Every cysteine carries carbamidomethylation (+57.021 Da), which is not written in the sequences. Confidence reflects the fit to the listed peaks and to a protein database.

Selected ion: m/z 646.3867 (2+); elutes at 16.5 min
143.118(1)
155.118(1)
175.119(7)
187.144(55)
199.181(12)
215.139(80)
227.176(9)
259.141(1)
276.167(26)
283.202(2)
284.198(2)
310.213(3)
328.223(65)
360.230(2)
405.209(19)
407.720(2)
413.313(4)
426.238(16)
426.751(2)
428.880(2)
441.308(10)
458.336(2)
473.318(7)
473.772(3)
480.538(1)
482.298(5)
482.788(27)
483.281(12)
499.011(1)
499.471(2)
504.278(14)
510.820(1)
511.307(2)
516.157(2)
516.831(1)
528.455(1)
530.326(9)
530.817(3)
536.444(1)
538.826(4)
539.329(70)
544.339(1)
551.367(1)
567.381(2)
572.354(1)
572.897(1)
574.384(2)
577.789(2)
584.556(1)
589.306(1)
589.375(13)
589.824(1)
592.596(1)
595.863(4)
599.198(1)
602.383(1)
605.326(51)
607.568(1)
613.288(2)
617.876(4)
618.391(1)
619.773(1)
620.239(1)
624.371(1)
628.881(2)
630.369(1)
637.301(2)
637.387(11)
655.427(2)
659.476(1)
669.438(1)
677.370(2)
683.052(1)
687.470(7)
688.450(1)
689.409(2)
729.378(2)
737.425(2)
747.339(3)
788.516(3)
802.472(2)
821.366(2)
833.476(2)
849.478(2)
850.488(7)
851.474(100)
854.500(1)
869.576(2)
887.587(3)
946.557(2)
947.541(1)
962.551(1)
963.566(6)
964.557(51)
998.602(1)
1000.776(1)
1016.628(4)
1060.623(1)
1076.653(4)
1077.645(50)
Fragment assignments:
  284.198 y2 +VR(+10.01)
  482.298 y4 +TP
  737.425 y7 +PAS
  850.488 y8 +L
  964.557 y9 +N
  482.788 y9++
  1077.645 y10 +L
  539.329 y10++
  215.139 b2 +IT
  328.223 b3 +L
  833.476 y8-NH3
  946.557 y9-H2O
  947.541 y9-NH3
  473.772 y9-H2O++
  1060.623 y10-NH3
  530.326 y10-H2O++
  530.817 y10-NH3++
  310.213 b3-H2O
  187.144 a2
  637.387 p-H2O++
Best hit: ITLNLPASTPVR(+10.01) (prob. 75%)

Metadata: Sampled organism(s): Homo sapiens. The study develops proteome birthdating, which barcodes proteins by their time of synthesis with NeuCode isotopic lysine labels, to measure turnover and the age distribution of ubiquitinated proteins in human cells. These two runs are vehicle (DMSO) treated replicates. Recorded for this sample: treatment: vehicle (DMSO). Digest: trypsin. Precursors were fragmented using HCD; instrument: Orbitrap Fusion Lumos.